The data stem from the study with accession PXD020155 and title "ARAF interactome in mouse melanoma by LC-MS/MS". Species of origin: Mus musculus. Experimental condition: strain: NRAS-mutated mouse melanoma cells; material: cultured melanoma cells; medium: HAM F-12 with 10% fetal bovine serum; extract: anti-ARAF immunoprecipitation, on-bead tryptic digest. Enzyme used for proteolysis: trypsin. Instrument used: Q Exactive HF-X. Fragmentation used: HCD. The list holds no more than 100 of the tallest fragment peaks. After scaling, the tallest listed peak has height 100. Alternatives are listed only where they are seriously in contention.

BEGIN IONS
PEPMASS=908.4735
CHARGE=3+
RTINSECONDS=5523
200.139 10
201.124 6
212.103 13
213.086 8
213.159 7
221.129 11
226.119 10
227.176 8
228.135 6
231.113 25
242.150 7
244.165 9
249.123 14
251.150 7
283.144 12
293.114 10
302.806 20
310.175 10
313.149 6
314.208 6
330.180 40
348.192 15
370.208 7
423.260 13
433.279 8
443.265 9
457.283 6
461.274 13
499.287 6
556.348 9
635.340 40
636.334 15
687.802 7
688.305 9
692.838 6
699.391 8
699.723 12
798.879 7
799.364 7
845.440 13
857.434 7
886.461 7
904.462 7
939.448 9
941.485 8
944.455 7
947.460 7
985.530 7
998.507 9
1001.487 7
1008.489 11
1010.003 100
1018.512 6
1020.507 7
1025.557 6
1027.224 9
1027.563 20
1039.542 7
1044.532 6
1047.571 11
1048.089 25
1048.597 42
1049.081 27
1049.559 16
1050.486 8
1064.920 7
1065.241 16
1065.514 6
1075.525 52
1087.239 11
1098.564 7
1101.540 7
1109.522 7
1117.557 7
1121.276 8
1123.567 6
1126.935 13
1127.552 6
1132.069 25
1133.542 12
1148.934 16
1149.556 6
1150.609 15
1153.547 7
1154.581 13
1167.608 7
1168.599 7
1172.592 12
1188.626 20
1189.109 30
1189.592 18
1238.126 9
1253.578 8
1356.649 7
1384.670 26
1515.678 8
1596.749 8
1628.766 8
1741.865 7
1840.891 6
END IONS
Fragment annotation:
310.18: y2 +YK
423.26: y3 +L
635.34: y5 +PD
1008.49: y8 +PFE
1065.51: y9 +G
904.46: y16(2+)
1010.00: y18(2+) +PN
1075.53: y19(2+) +M
1132.07: y20(2+) +L
1188.63: y21(2+) +L
1238.13: y22(2+) +V
249.12: b2 +FT
348.19: b3 +V
461.27: b4 +L
1001.49: y18-NH3(2+)
1123.57: y20-NH3(2+)
231.11: b2-H2O
330.18: b3-H2O
443.27: b4-H2O
556.35: b5-H2O
221.13: a2
433.28: a4
314.21: internal TVL
457.28: internal VLLM
Proposed peptide: FTVLLMPNGPMRITSGPFEPDLYK (90%)
PTMs: none
Theoretical neutral mass: 2722.3863 Da
Bond coverage: 11 of 23
Taxon: Mus musculus